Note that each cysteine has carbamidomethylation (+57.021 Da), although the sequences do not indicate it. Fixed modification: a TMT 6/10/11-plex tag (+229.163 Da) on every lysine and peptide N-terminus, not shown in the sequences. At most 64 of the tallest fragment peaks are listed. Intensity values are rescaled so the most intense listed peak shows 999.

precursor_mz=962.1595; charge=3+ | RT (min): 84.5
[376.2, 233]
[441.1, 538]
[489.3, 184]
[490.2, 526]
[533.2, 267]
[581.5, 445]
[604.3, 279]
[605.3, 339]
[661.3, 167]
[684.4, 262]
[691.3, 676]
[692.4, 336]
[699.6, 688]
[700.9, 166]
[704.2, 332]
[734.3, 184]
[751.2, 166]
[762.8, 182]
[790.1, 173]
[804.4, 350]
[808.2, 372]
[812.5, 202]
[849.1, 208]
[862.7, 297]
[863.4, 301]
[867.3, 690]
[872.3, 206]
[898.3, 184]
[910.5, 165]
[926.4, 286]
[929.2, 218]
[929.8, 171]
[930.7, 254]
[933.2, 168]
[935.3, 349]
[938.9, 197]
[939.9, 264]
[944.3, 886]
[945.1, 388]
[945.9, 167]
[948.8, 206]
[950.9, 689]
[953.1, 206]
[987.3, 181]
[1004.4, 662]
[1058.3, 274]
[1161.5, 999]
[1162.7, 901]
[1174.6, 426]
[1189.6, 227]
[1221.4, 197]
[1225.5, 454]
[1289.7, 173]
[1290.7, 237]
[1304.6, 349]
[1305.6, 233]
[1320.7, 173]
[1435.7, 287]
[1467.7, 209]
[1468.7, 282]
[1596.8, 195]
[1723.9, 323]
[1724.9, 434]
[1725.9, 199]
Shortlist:
1) LDLITSDMADYQQPLM[+15.9949]IGTGTVTR 90%
Calculated monoisotopic mass: 2883.4561 Da
Matched intensity: 30%
Bonds covered: 9 of 23
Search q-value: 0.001
Protein: Discoidin, CUB and LCCL domain-containing protein 1 (DCBLD1, Q8N8Z6)
Position in protein: 530-553
Measured neutral mass: 2883.457 Da
Matched peaks: 533.2 = y5, 581.5 = y11++, 684.4 = b4, 691.3 = y7, 692.4 = y7 13C, 734.3 = b11++, 804.4 = y8, 862.7 = b13++, 1161.5 = y11, 1162.7 = y11 13C, 1189.6 = b9, 1289.7 = y12, 1304.6 = b10, 1305.6 = b10 13C, 1467.7 = b11, 1723.9 = b13

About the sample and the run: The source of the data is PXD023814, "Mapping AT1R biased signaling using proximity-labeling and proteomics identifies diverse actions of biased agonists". Species sampled: Homo sapiens. Conditions of this sample: material: cells (streptavidin-enriched proximity-labeled proteins); genotype: doxycycline-inducible AT1R-APEX overexpression; extract: biotin-streptavidin enrichment; method: TMT multiplexed labeling, Orbitrap. Digestion: trypsin. How were the ions fragmented? By CID. The fragment scans are low resolution (about ±0.5 m/z).